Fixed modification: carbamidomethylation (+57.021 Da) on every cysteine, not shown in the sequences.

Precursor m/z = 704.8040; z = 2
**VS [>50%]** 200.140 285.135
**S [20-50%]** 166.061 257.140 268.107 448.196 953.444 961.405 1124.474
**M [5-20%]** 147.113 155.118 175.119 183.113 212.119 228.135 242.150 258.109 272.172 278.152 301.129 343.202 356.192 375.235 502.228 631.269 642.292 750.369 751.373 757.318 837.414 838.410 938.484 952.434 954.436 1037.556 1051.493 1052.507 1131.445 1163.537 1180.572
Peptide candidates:
1) FHYGFN(deam)SNYMK, near certain
Error: +1.2 ppm
Bond coverage: 7 of 10
Taxon: Rattus norvegicus
Neutral mass: 1407.593 Da
Ion assignments: 147.113 is y1, 278.152 is y2, 642.292 is y5, 757.318 is y6, 961.405 is y8, 1124.474 is y9, 631.269 is y10 2+, 285.135 is b2, 448.196 is b3, 1131.445 is b9, 257.140 is a2, 301.129 is internal HY

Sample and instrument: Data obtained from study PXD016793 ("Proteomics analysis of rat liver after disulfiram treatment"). The analysed material came from Rattus norvegicus. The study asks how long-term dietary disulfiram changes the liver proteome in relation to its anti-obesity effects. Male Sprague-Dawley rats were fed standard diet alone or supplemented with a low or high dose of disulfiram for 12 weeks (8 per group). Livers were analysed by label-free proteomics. Liver homogenized in sodium deoxycholate buffer, reduced/alkylated (TCEP, chloroacetamide), trypsin digested, SDB-RPS StageTip cleanup; nanoLC C18 120 min gradient, Q Exactive HF-X DDA top20 HCD positive mode; MaxQuant LFQ. Experimental condition: strain: Sprague-Dawley; material: liver; treatment: disulfiram; dose: 100 mg/kg body weight; medium: standard diet; time: 12 weeks. Proteins were cut into peptides with trypsin. Fragmentation was done with HCD.